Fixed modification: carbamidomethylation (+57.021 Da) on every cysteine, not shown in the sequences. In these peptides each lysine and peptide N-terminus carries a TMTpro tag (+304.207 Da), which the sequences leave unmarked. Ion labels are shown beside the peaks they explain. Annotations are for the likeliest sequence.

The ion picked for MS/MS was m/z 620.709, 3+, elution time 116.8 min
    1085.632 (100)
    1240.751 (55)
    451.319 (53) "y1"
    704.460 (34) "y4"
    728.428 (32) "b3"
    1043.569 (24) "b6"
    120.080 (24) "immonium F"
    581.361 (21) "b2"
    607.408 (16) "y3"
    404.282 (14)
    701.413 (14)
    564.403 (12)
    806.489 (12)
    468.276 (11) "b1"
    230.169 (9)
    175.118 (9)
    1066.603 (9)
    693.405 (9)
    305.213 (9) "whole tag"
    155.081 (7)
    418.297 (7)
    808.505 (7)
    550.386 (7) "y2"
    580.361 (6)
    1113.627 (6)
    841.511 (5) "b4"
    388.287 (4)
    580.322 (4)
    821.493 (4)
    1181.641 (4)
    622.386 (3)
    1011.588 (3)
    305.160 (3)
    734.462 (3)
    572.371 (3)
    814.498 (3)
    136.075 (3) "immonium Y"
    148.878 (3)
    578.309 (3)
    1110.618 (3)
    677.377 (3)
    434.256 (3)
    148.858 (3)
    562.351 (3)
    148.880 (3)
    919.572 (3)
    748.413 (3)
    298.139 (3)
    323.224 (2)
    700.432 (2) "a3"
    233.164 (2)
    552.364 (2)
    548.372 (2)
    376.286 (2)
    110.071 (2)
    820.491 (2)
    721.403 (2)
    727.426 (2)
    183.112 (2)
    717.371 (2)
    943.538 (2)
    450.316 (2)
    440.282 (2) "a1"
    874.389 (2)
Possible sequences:
1. YLFLSDLPGVK, probability 0.99
Modifications: only the fixed ones
Calculated mass: 1859.1054 Da
Order not shown by the fragments: S5-D6

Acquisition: The sample was obtained from Mus musculus. Experimental condition: material: chondrocytes; extract: total protein (unenriched); fraction: 10. Enzyme used for proteolysis: trypsin. Spectra from Orbitrap Fusion Lumos.